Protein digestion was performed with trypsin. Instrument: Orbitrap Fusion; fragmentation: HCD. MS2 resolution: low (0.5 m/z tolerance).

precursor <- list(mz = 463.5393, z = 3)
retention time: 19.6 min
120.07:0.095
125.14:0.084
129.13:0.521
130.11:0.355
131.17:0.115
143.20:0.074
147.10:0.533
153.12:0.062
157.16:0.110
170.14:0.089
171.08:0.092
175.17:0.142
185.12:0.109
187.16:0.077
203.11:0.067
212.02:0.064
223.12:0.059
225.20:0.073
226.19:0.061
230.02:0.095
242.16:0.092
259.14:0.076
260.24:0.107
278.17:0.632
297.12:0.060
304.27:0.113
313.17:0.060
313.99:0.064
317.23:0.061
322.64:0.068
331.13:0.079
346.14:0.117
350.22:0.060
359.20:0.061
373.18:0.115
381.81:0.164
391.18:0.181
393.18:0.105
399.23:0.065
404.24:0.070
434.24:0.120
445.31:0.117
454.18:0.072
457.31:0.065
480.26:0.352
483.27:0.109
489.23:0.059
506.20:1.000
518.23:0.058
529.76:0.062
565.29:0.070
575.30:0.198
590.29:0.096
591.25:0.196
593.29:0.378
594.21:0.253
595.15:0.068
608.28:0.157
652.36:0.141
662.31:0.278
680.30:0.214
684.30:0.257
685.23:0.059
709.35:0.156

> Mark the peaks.
y1 +K 147.10, y2 +M 278.17, y3 +D 393.18, y4 +S 480.26, y5 +Q 608.28, y6 +T 709.35, b2 +RF 304.27, b4 +SD 506.20, b5 +S 593.29, b5^2 297.12, b6 +S 680.30, y5-18 590.29, y5-17 591.25, b3-18 373.18, b4-17 489.23, b5-18 575.30, b6-18 662.31, a5 565.29, a1 or y1-18 129.13, b3 or b7^2 391.18, imm(F) 120.07

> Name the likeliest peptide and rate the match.
1. RFSDSSTQSDMK, 0.99

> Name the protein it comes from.
Heat shock protein 70 (AB1Y20_016190, A0AB34IEN1), residues 82 to 93.